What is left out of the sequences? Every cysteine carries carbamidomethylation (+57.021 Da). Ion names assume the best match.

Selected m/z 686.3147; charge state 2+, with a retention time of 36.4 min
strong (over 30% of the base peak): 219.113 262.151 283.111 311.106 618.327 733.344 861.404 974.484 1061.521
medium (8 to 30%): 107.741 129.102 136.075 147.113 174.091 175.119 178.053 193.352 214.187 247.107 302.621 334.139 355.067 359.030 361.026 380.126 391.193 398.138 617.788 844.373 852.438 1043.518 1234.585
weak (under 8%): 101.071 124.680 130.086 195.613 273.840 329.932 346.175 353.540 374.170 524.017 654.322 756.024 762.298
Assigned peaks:
  101.071 immonium Q
  136.075 immonium Y
  175.119 y(1)
  247.107 b(2)-CH4SO
  262.151 y(2)
  283.111 a(2)
  311.106 b(2)
  334.139 b(3)-CH4SO
  374.170 y(3)-NH3
  380.126 b(3)-H2O
  391.193 y(3)
  398.138 b(3)
  733.344 y(6)
  844.373 y(7)-NH3
  861.404 y(7)
  974.484 y(8)
  1043.518 y(9)-H2O
  1061.521 y(9)
Peptide call: M(ox)YSLQDNIESR
Confidence: almost certain, 99%
Alternative assignments: none close
PTMs: oxidation on M1; Chemical formula: C56H90N16O22S; Error: +0.9 ppm; Matched intensity: 67%; Bonds covered: 7 of 10; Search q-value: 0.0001; Source protein: Nephrocystin 3-like N-terminal domain-containing protein (ASPBRDRAFT_162737, A0A1L9U5M6); Protein positions: 1478-1488; Neutral mass: 1370.615 Da

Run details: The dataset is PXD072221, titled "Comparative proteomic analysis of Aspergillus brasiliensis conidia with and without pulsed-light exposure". The biological source of the sample is Aspergillus brasiliensis CBS 101740. Proteins briefly migrated in SDS-PAGE, excised as a single band, cysteines alkylated, trypsin digested; label-free LC-MS/MS on a Q Exactive HF. Protease: trypsin. Instrument of acquisition: Q Exactive HF.